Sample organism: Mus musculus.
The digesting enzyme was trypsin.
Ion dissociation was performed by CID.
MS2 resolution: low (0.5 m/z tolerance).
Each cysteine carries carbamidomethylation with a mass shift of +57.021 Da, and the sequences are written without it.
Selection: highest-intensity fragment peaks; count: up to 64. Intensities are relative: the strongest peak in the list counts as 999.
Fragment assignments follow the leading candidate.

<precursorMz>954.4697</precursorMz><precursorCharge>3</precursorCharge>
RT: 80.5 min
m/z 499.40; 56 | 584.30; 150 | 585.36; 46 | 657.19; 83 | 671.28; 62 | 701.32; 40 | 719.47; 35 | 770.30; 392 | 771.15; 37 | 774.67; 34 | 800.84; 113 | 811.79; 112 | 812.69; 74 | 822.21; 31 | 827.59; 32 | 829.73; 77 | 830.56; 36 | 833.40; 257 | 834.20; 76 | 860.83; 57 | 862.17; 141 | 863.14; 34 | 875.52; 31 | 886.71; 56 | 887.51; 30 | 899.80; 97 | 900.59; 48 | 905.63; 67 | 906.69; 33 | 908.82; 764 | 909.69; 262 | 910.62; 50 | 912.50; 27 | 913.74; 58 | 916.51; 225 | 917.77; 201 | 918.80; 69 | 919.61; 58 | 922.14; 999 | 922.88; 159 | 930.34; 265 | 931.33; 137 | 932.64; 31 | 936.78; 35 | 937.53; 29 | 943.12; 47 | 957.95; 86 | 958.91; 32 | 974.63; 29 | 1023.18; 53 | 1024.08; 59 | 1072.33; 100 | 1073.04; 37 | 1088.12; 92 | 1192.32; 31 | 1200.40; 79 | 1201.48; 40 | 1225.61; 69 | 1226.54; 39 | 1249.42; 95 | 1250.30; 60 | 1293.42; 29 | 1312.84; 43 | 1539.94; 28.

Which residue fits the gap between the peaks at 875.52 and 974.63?
The two peaks differ by 99.11; this matches valine (V), residue mass 99.07.

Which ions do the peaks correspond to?
ion	m/z
y4	499.40
y7	875.52
y8	974.63
y11	1312.84
y11^2+	657.19
y13^2+	770.30
y16^2+	957.95
y19^2+	1072.33
y22^2+	1249.42
y23^3+	862.17
y24^3+	916.51
b7	719.47
b9	833.40
y14-H3PO4^2+	811.79
y19-H3PO4^2+	1023.18
b7-H2O	701.32
b10-H2O	930.34
b13-H3PO4	1225.61
y15^2+ or y16-H3PO4^2+	908.82
parent-H3PO4^3+	922.14
b10-H2O M+1	931.33
b13-H3PO4 M+1	1226.54

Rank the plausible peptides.
GGYSPQEGGDPPT(ph)PEPLKVTFKPQVR - 98%